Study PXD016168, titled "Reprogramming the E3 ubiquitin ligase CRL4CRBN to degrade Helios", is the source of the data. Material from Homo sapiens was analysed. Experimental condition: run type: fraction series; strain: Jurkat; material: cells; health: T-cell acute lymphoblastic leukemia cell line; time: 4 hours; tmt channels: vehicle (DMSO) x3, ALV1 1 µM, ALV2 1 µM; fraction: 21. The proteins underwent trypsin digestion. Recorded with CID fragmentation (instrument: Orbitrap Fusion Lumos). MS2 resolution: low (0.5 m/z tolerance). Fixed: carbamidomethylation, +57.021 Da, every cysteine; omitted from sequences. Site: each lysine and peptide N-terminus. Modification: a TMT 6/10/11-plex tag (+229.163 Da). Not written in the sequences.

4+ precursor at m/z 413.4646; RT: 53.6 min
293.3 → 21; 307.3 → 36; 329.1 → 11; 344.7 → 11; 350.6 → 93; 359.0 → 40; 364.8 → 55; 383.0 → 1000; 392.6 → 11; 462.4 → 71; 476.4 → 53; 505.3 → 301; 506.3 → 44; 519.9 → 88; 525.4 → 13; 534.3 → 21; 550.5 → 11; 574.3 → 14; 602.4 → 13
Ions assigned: {"505.3": "y4", "462.4": "y7^2 +FRN(deam)", "519.9": "y8^2 +D", "476.4": "b2 +VF", "307.3": "b3^2 +H", "364.8": "b4^2 +D", "383.0": "b7^3 +FRN(deam)", "506.3": "y4+i"}
Likeliest peptide: VFHDFRN(deam)GLCR
Assignment confidence: fairly confident, 95%
Also possible: nothing close
Mods: deamidation on N7; Formula: C70[13C]4H112N21[15N]O19S; Calculated monoisotopic mass: 1649.8299 Da; Explained intensity: 86%; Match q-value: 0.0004; Protein: Probable ATP-dependent RNA helicase DDX6 (DDX6, P26196); Location: 376-386; Species: Homo sapiens; Precursor neutral mass: 1649.829 Da; Order taken from the database: V1-F2, F5-N7, G8-R11